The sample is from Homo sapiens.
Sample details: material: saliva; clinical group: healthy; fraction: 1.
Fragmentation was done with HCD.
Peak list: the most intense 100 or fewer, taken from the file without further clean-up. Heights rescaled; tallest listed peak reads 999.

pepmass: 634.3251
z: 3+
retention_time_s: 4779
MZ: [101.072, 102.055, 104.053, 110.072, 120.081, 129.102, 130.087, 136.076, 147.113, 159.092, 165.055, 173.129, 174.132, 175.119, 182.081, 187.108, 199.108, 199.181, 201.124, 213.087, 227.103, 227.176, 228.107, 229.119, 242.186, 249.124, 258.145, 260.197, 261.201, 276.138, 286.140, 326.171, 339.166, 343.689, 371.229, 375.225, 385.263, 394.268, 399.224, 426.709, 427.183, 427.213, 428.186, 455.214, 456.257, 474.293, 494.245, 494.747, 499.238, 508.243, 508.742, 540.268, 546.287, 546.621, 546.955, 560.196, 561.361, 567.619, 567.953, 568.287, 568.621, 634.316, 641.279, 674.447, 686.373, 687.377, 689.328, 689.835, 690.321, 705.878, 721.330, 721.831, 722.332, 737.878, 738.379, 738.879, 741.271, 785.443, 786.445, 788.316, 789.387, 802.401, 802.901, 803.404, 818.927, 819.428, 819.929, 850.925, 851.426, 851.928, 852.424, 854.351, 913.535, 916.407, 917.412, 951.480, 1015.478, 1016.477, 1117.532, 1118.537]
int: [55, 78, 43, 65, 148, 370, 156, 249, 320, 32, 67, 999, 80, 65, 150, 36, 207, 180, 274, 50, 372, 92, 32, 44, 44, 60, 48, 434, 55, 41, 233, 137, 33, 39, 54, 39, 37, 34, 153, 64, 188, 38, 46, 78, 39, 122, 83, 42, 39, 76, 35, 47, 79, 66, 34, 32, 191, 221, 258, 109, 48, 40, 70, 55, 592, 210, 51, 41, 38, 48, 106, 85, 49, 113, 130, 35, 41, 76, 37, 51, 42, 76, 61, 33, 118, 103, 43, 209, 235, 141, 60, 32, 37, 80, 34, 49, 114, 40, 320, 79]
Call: SLPEVEGEM[+15.9949]KVPDVDIK
Est. probability: 0.99
Modified residues: oxidation on M9
Formula: C82H137N19O30S
Source protein: Neuroblast differentiation-associated protein AHNAK (AHNAK, Q09666)
Residues: 1344-1360
Stretches of unproven order: S1-L2, V5-M9, P12-D13
Labelled peaks:
147.113,y1 +K
260.197,y2 +I
375.225,y3 +D
474.293,y4 +V
686.373,y6 +PD
343.689,y6^2+
785.443,y7 +V
913.535,y8 +K
737.878,y13^2+
802.401,y14^2+ +E
850.925,y15^2+ +P
567.619,y15^3+
201.124,b2 +SL
129.102,y1-18
130.087,y1-17
242.186,y2-18
705.878,y13-64^2+
818.927,y15-64^2+
173.129,a2
286.140,internal VEG
326.171,internal PEV
427.183,internal PDVD
455.214,internal PEVE
540.268,internal PDVDI
641.279,internal PEVEGE
102.055,immonium E
104.053,immonium M
174.132,a2 iso1
261.201,y2 iso1
428.186,internal PDVD iso1
567.953,y15^3+ iso1
568.287,y15^3+ iso2
568.621,y15^3+ iso3
687.377,y6 iso1
738.379,y13^2+ iso1
738.879,y13^2+ iso2
786.445,y7 iso1
802.901,y14^2+ iso1
803.404,y14^2+ iso2
819.428,y15-64^2+ iso1
819.929,y15-64^2+ iso2
851.426,y15^2+ iso1
851.928,y15^2+ iso2
852.424,y15^2+ iso3